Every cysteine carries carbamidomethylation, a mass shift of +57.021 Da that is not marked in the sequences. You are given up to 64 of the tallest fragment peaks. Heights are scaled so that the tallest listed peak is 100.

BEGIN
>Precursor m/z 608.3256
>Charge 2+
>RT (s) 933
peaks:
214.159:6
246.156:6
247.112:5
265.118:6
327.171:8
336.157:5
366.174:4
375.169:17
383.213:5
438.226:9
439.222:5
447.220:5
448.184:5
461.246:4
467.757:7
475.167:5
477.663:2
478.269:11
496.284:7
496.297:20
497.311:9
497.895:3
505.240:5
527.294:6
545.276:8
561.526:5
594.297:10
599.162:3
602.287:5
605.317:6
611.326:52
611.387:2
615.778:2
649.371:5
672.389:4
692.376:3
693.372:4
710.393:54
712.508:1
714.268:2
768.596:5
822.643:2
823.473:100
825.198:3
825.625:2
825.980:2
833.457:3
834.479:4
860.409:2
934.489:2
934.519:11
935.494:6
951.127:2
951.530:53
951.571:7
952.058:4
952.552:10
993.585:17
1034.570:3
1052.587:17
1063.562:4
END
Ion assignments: 246.156 y2 +AR, 383.213 y3 +H, 496.297 y4 +L, 611.326 y5 +D, 710.393 y6 +V, 823.473 y7 +L, 951.530 y8 +Q, 1052.587 y9 +T, 265.118 b2 +YT, 594.297 y5-NH3, 692.376 y6-H2O, 693.372 y6-NH3, 934.519 y8-NH3, 467.757 y8-NH3^2+, 1034.570 y9-H2O, 247.112 b2-H2O, 375.169 b3-H2O, 366.174 internal DLH
Peptide: YTQLVDLHAR
P(correct): 0.99
Could also be: nothing close
Molecular formula: C54H86N16O16; Monoisotopic mass: 1214.6408 Da; Matched intensity: 64%; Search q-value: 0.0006; Neutral mass: 1214.637 Da; Peptide ends: one end was not made by the enzyme; Residues whose order the peaks leave open: A9-R10

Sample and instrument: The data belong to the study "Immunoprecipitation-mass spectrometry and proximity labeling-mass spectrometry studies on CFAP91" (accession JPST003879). Sample origin: Mus musculus. The sample: method: nanoLC-MS/MS, timsTOF Pro. The sample was digested using trypsin.